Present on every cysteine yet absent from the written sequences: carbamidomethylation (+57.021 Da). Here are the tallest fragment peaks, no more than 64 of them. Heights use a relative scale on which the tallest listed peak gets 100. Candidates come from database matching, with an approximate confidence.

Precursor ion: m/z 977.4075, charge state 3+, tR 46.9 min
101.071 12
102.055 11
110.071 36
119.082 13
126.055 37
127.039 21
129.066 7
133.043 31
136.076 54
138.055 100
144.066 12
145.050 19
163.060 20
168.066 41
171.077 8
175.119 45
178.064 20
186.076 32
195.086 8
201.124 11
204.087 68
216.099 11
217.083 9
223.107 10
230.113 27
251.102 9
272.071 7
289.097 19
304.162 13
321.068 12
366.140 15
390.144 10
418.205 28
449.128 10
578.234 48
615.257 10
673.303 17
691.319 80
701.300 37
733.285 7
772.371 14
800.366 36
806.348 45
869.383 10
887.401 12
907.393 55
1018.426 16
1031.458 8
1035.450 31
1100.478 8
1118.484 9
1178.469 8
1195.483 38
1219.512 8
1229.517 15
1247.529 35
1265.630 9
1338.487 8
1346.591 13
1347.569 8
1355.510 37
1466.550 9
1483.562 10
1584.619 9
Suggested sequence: YSQQGHVSSGSEVTQCCQTDLCNER [very high, 99%]
Modifications: only the fixed ones
Calculated monoisotopic mass: 2929.2025 Da
Precursor error: -0.6 ppm
Bond coverage: 19 of 24
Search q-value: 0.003
Protein: Lymphocyte antigen 6D (Ly6d, P35459)
Taxon: Mus musculus
Neutral mass: 2929.201 Da
Order not shown by the fragments: Y1-S2, Q3-H6, S9-G10
Fragment ions:
691.319: y(5)
907.393: y(7)
136.076: imm Y
578.234: y(4)
175.119: y(1)
806.348: y(6)
1195.483: y(9)
701.300: b(6)
1355.510: y(10)
110.071: imm H
800.366: b(7)
1247.529: b(12)
1035.450: y(8)
133.043: imm C(cam)
418.205: y(3)
230.113: internal TQ
289.097: internal QC
673.303: y(5)-H2O
1018.426: y(8)-NH3
1229.517: b(12)-H2O
772.371: a(7)
1346.591: b(13)
304.162: y(2)
887.401: b(8)
321.068: internal CC
101.071: imm Q
201.124: internal VT
216.099: internal SQ
102.055: imm E
223.107: a(2)
449.128: internal QCC
615.257: b(12)-H2O^2
390.144: internal TQC
869.383: b(8)-H2O
1483.562: y(11)
217.083: internal SE
1466.550: y(11)-NH3
1584.619: y(12)
1118.484: b(11)
251.102: b(2)
195.086: internal GH
1100.478: b(11)-H2O
1031.458: b(10)
1338.487: y(10)-NH3
733.285: y(11)-H2O^2

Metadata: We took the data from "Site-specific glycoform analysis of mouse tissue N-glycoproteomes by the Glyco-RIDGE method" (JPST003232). In terms of species, the sample is from Mus musculus. Sample conditions: material: stomach. The proteins underwent trypsin digestion. MS instrument: LTQ Orbitrap Velos.